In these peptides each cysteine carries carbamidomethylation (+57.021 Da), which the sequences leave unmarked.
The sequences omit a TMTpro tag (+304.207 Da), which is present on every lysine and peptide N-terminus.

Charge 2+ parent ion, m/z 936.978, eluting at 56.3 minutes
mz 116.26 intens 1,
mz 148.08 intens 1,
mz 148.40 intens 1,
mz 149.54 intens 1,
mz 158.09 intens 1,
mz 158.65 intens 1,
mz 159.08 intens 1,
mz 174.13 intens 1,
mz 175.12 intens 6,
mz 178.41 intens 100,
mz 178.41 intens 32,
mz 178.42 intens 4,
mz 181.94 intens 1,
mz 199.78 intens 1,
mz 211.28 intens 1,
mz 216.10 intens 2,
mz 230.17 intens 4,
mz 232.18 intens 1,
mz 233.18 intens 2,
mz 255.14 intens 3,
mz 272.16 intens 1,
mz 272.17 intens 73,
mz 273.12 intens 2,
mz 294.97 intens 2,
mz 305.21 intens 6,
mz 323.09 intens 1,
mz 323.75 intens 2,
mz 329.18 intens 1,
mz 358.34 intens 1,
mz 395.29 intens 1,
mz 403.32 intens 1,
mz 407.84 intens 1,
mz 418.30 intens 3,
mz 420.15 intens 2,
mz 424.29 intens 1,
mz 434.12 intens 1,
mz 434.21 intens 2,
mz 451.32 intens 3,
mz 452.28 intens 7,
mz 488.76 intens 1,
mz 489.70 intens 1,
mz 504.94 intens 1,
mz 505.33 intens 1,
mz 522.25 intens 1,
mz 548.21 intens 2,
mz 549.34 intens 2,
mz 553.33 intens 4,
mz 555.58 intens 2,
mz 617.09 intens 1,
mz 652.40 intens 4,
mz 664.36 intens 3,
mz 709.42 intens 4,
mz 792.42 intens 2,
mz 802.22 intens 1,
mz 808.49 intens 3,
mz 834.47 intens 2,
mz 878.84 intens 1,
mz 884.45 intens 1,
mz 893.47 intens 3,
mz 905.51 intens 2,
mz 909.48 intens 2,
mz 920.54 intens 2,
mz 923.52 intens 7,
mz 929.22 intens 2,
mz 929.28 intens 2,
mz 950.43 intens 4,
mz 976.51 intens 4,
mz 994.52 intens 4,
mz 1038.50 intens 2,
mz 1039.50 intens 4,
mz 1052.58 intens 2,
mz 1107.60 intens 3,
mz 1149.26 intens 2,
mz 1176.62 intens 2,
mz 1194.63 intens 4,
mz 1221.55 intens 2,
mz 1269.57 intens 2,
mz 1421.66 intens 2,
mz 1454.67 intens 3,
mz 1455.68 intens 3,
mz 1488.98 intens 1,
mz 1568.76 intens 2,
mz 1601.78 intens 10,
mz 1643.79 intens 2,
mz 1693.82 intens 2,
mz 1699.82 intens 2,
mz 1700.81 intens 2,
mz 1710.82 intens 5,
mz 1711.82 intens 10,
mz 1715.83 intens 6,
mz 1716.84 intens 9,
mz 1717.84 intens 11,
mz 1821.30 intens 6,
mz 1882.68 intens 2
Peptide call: FTVGVDFTGSNGDPR (99%)
PTMs: only the fixed ones
Matched intensity: 32%
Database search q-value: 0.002
Protein's organism: Homo sapiens
Neutral mass: 1871.941 Da
Order taken from the database: F7-D13
Peak assignments: [(272.17, "y2"), (1601.78, "b13"), (923.52, "b6"), (452.28, "b1"), (175.12, "y1"), (305.21, "whole tag"), (709.42, "b4"), (553.33, "b2"), (950.43, "y9"), (652.40, "b3"), (255.14, "y2-NH3"), (808.49, "b5"), (1221.55, "y12"), (905.51, "b6-H2O"), (1421.66, "y14"), (1052.58, "b7-H2O"), (424.29, "a1"), (158.09, "y1-NH3")]

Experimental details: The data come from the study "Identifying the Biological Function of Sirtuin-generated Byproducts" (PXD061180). The biological material was derived from Homo sapiens. The proteins underwent trypsin digestion. Run on Orbitrap Fusion Lumos, fragmented with HCD.